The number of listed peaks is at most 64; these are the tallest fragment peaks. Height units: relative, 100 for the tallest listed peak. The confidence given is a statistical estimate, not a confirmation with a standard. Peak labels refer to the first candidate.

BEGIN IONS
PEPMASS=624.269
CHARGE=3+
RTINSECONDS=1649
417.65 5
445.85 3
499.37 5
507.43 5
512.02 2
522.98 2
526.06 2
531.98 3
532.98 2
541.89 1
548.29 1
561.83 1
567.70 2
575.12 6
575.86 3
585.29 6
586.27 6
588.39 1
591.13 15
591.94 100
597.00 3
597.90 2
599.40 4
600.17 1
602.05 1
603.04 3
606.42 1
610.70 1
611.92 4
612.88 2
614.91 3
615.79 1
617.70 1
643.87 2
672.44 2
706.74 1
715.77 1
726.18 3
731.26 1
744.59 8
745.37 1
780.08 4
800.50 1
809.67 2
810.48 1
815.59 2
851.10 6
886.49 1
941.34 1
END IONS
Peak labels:
672.44: y12++
744.59: y14++
780.08: y15++
815.59: y16++
851.10: y17++
585.29: b8
597.00: b14-H3PO4++
591.94: prec-H3PO4+++
Possible peptides:
1) VAAAAGSGPS[+79.9663]PPC[+57.0215]SPGHDR (prob. 60%)
2) VAAAAGSGPSPPC[+57.0215]S[+79.9663]PGHDR (prob. 40%)
The fragments leave the site open.
Organism: Mus musculus | Neutral mass: 1869.785 Da

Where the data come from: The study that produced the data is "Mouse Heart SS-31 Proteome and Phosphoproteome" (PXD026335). Biological source: Mus musculus. Sample conditions: material: heart; extract: phosphopeptide enrichment (Fe-IMAC); method: LTQ Orbitrap Velos, CID ion trap MS/MS. enzyme=trypsin. Fragment ions were generated by CID. Low-resolution MS/MS; allow 0.5 m/z on fragment masses.